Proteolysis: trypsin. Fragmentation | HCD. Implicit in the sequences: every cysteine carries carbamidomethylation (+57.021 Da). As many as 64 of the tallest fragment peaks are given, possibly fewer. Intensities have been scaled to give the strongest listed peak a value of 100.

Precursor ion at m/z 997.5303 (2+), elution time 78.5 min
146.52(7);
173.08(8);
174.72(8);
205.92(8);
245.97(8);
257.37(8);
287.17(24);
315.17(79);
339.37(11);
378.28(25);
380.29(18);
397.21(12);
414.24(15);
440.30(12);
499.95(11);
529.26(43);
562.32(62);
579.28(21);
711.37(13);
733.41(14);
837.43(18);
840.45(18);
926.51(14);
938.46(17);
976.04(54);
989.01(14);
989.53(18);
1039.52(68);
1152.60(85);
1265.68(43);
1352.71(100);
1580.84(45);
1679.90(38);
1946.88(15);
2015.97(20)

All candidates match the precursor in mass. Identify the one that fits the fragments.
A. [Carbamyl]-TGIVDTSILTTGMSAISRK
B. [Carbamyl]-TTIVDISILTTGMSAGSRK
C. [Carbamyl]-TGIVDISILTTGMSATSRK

Option C: [Carbamyl]-TGIVDISILTTGMSATSRK.

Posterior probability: 99%
Peaks accounted for: 1352.71 y(13) | 1152.60 y(11) | 315.17 b(3) | 1039.52 y(10) | 1580.84 y(15) | 529.26 b(5) | 1265.68 y(12) | 1679.90 y(16) | 287.17 a(3) | 840.45 y(16) 2+ | 837.43 y(8) | 938.46 y(9) | 414.24 b(4) | 989.01 precursor-NH3 2+ | 733.41 y(14) 2+ | 711.37 b(7)-H2O